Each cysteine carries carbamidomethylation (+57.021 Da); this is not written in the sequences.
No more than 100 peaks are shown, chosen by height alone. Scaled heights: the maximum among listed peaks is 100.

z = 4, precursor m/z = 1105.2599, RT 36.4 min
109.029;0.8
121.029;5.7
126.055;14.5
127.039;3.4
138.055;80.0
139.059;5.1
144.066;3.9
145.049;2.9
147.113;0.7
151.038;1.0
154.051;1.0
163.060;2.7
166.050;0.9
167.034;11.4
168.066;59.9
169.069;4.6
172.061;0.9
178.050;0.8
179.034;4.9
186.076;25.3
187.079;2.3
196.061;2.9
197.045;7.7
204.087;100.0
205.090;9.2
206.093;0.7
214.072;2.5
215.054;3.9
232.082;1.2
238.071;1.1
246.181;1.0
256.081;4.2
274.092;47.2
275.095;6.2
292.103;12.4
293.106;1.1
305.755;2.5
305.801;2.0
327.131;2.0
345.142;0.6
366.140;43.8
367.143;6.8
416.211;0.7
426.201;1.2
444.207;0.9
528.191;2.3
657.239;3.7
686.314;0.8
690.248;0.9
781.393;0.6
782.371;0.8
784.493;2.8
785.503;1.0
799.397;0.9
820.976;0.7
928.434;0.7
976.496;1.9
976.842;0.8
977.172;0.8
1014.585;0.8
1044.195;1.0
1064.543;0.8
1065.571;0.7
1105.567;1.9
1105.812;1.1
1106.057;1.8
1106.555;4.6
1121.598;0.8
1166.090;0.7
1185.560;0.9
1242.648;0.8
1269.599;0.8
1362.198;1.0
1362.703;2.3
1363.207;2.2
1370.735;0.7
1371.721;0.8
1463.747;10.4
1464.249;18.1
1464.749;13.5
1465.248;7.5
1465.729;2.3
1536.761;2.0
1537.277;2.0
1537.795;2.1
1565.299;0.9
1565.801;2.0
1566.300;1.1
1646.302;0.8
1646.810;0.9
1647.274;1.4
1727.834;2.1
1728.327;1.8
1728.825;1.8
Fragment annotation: nothing assigned
Sequence: no reliable match

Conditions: The material is from Homo sapiens. Experimental condition: material: HDL from plasma; clinical group: hemodialysis, non-diabetic. The proteins were cleaved with trypsin. Note that the instrument was Q Exactive.